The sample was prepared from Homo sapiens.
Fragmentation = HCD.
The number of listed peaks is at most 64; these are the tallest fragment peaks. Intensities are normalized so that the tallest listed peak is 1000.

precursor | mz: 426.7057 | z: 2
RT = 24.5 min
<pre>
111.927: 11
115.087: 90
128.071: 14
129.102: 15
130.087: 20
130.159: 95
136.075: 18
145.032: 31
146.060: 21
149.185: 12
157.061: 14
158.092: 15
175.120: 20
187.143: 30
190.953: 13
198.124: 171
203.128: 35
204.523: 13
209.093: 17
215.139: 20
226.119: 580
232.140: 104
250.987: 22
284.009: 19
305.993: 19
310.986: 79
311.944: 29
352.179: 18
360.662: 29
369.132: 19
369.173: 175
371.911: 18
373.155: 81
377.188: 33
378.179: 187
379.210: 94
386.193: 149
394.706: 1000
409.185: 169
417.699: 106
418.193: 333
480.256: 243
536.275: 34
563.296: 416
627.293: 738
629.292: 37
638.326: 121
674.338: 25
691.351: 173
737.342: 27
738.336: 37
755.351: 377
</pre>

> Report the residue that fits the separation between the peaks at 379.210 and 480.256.
The observed gap, 101.046, agrees with the residue mass of threonine (T), 101.048.

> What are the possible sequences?
1. PQM[Oxidation]TFGR: secure

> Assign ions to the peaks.
158.092 -> y1-NH3, 175.120 -> y1, 198.124 -> a2, 209.093 -> b2-NH3, 226.119 -> b2, 232.140 -> y2, 369.173 -> y6-H2O++, 373.155 -> b3, 378.179 -> y6++, 379.210 -> y3, 394.706 -> precursor-CH4SO++, 417.699 -> precursor-H2O++, 418.193 -> precursor-NH3++, 480.256 -> y4, 563.296 -> y5-CH4SO, 627.293 -> y5, 691.351 -> y6-CH4SO, 737.342 -> y6-H2O, 755.351 -> y6

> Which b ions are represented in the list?
b2 and b3.

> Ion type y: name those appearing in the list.
y1, y2, y3, y4, y5 and y6.